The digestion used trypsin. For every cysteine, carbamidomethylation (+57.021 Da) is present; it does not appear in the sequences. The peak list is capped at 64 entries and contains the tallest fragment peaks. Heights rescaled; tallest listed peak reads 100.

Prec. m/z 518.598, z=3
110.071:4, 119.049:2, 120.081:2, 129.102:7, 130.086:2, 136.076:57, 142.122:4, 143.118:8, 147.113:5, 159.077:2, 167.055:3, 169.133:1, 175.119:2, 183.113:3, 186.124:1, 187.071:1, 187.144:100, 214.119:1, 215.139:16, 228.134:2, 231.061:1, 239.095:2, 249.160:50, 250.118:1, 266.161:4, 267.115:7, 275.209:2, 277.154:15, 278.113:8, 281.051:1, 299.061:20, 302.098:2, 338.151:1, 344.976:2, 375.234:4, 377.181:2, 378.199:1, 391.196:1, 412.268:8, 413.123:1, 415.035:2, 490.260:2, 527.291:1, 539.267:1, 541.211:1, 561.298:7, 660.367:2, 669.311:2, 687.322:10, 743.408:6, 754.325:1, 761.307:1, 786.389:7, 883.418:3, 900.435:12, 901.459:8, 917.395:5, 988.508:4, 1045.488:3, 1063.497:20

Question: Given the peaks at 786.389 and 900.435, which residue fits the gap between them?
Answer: The gap amounts to 114.046; the matching residue is asparagine (N) at residue mass 114.043.

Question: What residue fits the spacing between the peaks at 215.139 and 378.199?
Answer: The match is tyrosine (Y): gap 163.060, residue mass 163.063.

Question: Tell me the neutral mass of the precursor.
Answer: Using (m/z − 1.00728) × 3, the mass is 1552.772 Da.

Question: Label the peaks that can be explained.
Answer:
imm H 110.071
y1-H2O 129.102
y1-NH3 130.086
imm Y 136.076
y1 147.113
internal NV-CO 186.124
a2 187.144
internal NV 214.119
b2 215.139
internal LY-CO 249.160
internal YN-CO 250.118
internal HK 266.161
y2 275.209
internal LY 277.154
internal YN 278.113
internal YNV 377.181
b3 378.199
internal IYN 391.196
y3 412.268
internal CDH 413.123
y4 527.291
y5-H2O 669.311
y5 687.322
y6 786.389
y7-NH3 883.418
y7 900.435
y8-H2O 1045.488
y8 1063.497

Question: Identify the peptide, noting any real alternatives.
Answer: TLYIYNVCDHKK
Reliability: 99%

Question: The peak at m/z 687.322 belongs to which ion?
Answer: The signal at m/z 687.322 is annotated y5: the last 5 residues (CDHKK), charge 1+.

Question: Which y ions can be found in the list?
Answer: y1, y2, y3, y4, y5, y6, y7 and y8.